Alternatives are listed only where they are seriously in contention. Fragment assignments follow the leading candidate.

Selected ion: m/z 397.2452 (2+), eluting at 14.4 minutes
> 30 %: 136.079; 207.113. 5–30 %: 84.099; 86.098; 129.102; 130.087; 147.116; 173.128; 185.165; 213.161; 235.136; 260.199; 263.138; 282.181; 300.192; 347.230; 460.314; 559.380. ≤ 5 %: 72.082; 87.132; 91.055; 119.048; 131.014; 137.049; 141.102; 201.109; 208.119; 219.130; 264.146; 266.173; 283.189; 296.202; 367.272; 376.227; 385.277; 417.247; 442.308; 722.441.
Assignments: 147.116: y1; 260.199: y2; 347.230: y3; 460.314: y4; 559.380: y5; 722.441: y6; 129.102: y1-H2O; 130.087: y1-NH3; 442.308: y4-H2O; 207.113: a2; 185.165: internal-VL-CO; 213.161: internal-VL; 263.138: internal-YV; 282.181: internal-VLS-H2O; 300.192: internal-VLS; 376.227: internal-YVL; 72.082: imm(V); 86.098: imm(L/I); 208.119: a2 isotope; 264.146: internal-YV isotope; 283.189: internal-VLS-H2O isotope
Ranked matches:
1. AYVLSIK 0.99
PTMs: none | Calculated mass: 792.4745 Da | Explained intensity: 56% | Cleavages seen: 6 of 6 | Precursor neutral mass: 792.476 Da | Peptide ends: one end was not made by the enzyme

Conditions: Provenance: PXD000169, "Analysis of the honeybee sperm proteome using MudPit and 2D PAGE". This one is from Apis mellifera. Sample conditions: material: sperm; time: adult male, 2-3 weeks after emergence; method: MudPIT, strong cation exchange then C18, Agilent QTOF. Cleaved with trypsin.